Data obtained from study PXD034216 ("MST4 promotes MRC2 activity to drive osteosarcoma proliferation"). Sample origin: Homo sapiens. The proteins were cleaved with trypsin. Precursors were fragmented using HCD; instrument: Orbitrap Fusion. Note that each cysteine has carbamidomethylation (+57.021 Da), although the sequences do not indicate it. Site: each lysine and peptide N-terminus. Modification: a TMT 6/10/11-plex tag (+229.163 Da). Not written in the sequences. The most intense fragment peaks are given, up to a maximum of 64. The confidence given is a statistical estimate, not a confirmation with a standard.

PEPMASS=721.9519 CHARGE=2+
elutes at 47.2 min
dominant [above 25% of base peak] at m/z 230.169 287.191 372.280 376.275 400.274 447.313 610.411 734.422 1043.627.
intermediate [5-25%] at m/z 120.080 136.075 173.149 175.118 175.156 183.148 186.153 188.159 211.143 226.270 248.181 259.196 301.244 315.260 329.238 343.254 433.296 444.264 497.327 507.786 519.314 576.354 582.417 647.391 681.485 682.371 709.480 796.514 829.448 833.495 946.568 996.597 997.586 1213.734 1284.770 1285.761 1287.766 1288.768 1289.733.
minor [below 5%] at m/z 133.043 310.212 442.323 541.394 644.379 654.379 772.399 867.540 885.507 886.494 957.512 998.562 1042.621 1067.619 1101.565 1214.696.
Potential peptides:
#1 GLPLVSAEAK: 99%
Modifications: only the fixed ones
Theoretical neutral mass: 1441.8910 Da
Precursor mass error: -1.2 ppm
Backbone bonds with an ion: 9 of 9
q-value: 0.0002
Protein match: [F-actin]-monooxygenase MICAL3 (MICAL3, Q7RTP6)
Location: 1581-1590
Species: Homo sapiens
Stretches of unproven order: none
Fragment assignments: 183.148 = int(LP-CO), 211.143 = int(LP), 230.169 = intact tag, 259.196 = a1, 287.191 = b1, 310.212 = int(PLV), 372.280 = a2, 376.275 = y1, 400.274 = b2, 447.313 = y2, 497.327 = b3, 576.354 = y3, 582.417 = a4, 610.411 = b4, 647.391 = y4, 681.485 = a5, 709.480 = b5, 734.422 = y5, 796.514 = b6, 833.495 = y6, 867.540 = b7, 946.568 = y7, 996.597 = b8, 1043.627 = y8, 1067.619 = b9